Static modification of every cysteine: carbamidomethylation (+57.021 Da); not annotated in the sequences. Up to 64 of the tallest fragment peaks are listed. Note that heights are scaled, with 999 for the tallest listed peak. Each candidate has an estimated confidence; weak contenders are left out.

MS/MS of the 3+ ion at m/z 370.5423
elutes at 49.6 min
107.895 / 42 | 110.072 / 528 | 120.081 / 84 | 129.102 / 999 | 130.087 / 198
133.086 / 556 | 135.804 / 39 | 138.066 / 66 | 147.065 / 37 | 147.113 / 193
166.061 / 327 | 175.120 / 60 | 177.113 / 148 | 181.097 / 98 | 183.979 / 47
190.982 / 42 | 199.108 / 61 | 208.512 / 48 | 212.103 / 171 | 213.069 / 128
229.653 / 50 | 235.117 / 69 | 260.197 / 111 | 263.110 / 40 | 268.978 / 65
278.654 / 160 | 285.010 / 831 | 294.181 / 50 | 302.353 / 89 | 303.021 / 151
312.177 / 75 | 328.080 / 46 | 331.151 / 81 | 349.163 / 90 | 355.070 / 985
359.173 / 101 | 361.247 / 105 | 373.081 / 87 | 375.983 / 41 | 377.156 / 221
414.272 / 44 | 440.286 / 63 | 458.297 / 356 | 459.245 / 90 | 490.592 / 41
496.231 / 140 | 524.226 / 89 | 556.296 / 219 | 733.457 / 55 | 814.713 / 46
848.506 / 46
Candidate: [Formyl]-HPNFKPTLK 75%; HPNFK[Formyl]PTLK 10%
Too few site-determining ions to place the modification firmly.
From protein: C-1-tetrahydrofolate synthase, mitochondrial (MIS1, P09440) | Position in protein: 62-70 | Neutral mass: 1108.605 Da
Peak identities, taking the likeliest candidate: 129.102 -> y1-H2O | 110.072 -> immonium H | 458.297 -> y4 | 166.061 -> b1 | 377.156 -> b3 | 130.087 -> y1-NH3 | 147.113 -> y1 | 496.231 -> a4 | 260.197 -> y2 | 361.247 -> y3 | 359.173 -> int. PNF | 349.163 -> a3 | 524.226 -> b4 | 120.081 -> immonium F | 235.117 -> a2 | 138.066 -> a1 | 440.286 -> y4-H2O | 733.457 -> y6 | 229.653 -> y4++

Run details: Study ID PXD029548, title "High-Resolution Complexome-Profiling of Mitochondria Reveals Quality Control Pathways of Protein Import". The sample was sourced from Saccharomyces cerevisiae. Conditions of this sample: material: isolated mitochondria; extract: digitonin-solubilised protein complexes, blue native gel slice; fraction: gel slice 113. The peptides come from proteins digested with trypsin. For these measurements the instrument was Orbitrap Exploris 480.